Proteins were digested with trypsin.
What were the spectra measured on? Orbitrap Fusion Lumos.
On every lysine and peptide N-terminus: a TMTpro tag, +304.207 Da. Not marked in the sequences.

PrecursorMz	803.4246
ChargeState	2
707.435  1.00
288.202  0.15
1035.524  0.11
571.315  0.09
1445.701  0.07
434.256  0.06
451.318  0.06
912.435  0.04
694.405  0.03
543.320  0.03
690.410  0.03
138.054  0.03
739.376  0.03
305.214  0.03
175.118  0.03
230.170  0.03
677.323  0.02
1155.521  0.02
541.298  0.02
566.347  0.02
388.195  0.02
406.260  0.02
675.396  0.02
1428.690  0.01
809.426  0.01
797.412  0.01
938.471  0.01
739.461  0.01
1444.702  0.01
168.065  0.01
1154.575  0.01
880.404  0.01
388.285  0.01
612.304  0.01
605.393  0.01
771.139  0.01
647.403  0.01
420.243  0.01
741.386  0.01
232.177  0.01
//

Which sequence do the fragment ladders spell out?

The precursor's neutral mass is 1604.835 Da, given m/z 803.4246 and charge 2+.

y series read C-terminus first; origin at water plus a proton (19.018):
y1 451.318: +432.300 = K(+304.21)
y2 566.347: +115.029 = D
y3 694.405: +128.058 = Q
y4 809.426: +115.021 = D
y5 938.471: +129.045 = E
y6 1035.524: +97.053 = P
Step from the last y ion to MH+: 570.32 = perhaps E + H, after taking off the terminal +304.21 (order unknown)

Here is the b series, read from the N-terminus and starting from a proton (1.007):
b1 434.256: +433.249 = E with the terminal +304.21
b2 571.315: +137.059 = H
b4 797.412: +226.097 = perhaps E + P (order unknown)
b5 912.435: +115.023 = D
b7 1155.521: +243.086 = perhaps D + Q, or E + N, or G + W (order unknown)
Taking water and the last b ion from MH+ leaves 432.31 = K(+304.21)

The assignment is EHPEDQDK, and calculation gives its mass as 1604.829 Da.

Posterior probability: 99%
Fragment ions:
451.318 y1
566.347 y2
694.405 y3
809.426 y4
938.471 y5
1035.524 y6
434.256 b1
571.315 b2
797.412 b4
912.435 b5
1155.521 b7
1154.575 y7-H2O
406.260 a1
543.320 a2
305.214 intact tag